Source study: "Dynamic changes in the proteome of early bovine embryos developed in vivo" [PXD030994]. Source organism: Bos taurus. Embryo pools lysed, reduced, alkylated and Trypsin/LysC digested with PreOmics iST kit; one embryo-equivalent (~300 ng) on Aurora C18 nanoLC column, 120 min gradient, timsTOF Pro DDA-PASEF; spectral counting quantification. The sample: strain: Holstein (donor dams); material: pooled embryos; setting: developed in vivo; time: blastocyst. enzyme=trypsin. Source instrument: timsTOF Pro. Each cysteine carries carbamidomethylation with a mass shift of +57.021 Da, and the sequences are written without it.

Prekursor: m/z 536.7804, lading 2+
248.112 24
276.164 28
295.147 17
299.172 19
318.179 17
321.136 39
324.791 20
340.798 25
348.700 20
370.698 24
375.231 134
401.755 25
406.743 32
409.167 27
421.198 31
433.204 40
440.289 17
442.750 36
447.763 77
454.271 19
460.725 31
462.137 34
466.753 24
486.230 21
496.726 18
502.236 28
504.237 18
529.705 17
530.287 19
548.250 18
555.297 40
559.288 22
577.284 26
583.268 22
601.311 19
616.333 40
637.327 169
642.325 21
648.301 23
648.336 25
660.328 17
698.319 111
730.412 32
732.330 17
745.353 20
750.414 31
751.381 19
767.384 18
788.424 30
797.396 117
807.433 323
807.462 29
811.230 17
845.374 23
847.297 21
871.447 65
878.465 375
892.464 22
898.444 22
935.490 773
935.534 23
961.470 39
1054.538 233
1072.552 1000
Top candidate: HGAGLFDVTR
Posterior probability: 99%
Alternative assignments: none
PTMs: none | Monoisotopic mass: 1071.5461 Da | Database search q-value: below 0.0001 | Precursor neutral mass: 1071.546 Da | Stretches of unproven order: F6-D7
Peaks accounted for: 276.164 y2, 375.231 y3, 637.327 y5, 750.414 y6, 807.433 y7, 878.465 y8, 935.490 y9, 698.319 b7, 797.396 b8, 898.444 b9, 248.112 b3-H2O, 1072.552 parent, 299.172 int. GAGL, 318.179 int. GLF, 433.204 int. GLFD